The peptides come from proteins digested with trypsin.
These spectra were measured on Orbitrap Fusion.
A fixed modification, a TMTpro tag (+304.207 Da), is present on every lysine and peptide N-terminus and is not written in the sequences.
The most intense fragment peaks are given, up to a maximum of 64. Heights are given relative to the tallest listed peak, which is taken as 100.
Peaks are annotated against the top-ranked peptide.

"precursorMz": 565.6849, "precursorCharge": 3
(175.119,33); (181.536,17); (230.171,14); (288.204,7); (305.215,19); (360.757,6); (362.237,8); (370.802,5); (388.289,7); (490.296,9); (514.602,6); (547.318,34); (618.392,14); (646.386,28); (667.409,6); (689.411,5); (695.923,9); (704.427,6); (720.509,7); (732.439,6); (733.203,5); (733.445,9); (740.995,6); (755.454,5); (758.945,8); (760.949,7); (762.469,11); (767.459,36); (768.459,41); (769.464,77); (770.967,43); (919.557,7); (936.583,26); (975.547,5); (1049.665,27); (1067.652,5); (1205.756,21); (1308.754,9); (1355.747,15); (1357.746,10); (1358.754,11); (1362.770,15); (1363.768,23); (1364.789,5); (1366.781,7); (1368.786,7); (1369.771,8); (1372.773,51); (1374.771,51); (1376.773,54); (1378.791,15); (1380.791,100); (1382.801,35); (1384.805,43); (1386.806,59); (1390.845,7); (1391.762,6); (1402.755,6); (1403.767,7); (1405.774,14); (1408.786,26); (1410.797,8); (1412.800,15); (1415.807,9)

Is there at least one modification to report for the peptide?
No, there is none to report.

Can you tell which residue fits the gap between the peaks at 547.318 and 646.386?
Between the peaks lies a gap of 99.068, matching valine (V), for which the residue mass is 99.068.

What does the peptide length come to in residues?
Number of residues: 10.

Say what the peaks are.
y1 +R at 175.119; y2 +L at 288.204; y3 +K at 720.509; y3(2+) at 360.757; y5 +SE at 936.583; y6 +L at 1049.665; y8 +GV at 1205.756; y9(2+) +Q at 667.409; b1 +G at 362.237; b2 +Q at 490.296; b3 +G at 547.318; b4 +V at 646.386; b7 +LSE at 975.547; b8(2+) +K at 704.427; y5-NH3 at 919.557; a4 at 618.392; int. LSEK at 762.469; tag ion at 305.215

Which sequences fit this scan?
GQGVLSEKLR (99%)

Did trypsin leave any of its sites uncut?
1 altogether: after K8.

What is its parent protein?
Receptor expression-enhancing protein 2 (Reep2, Q8VCD6), residues 140 to 149.

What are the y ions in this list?
y1, y2, y3, y5, y6, y8 and y9.